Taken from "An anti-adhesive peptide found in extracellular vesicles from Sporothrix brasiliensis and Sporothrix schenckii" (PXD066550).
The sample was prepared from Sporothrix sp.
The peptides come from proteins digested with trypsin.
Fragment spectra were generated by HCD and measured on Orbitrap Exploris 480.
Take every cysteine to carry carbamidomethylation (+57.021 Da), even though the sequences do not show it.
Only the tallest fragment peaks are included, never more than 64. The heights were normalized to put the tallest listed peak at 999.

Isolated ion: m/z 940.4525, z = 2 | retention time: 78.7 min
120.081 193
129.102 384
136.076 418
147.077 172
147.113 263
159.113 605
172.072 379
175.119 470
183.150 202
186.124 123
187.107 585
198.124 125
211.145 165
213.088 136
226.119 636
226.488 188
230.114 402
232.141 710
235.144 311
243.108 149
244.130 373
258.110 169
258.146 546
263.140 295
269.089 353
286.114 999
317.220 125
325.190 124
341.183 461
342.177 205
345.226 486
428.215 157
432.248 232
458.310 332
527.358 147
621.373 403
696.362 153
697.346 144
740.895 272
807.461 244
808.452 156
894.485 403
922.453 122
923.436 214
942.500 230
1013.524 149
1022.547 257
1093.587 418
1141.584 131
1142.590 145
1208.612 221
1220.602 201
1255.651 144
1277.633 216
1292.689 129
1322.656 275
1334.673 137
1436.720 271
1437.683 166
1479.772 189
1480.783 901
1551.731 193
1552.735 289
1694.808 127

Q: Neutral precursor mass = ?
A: Result 1878.890 Da; calc: (m/z − 1.00728) × 2.

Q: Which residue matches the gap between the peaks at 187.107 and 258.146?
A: The peaks are 71.039 apart, matching alanine (A) with residue mass 71.037.

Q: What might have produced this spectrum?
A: SVAADNNDAQSWYLLGR, almost certain, 99%

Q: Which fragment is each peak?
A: 232.141 -> y2 | 159.113 -> a2 | 187.107 -> b2 | 258.146 -> b3 | 345.226 -> y3 | 175.119 -> y1 | 1093.587 -> y9 | 136.076 -> immonium Y | 894.485 -> y7 | 621.373 -> y5 | 458.310 -> y4 | 1552.735 -> y13 isotope | 1322.656 -> y11 | 1436.720 -> y12 | 1022.547 -> y8 | 807.461 -> y6 | 1208.612 -> y10 | 1551.731 -> y13 | 258.110 -> AAD internal

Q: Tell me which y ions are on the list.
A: y1, y2, y3, y4, y5, y6, y7, y8, y9, y10, y11, y12 and y13.

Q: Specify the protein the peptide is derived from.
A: Glucose repression mediator protein (SSN6, A0ABP0DS39, Sporothrix epigloea), residues 287 to 303.

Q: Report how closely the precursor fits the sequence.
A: The m/z should be 940.4503 in theory, so the error is +2.3 ppm.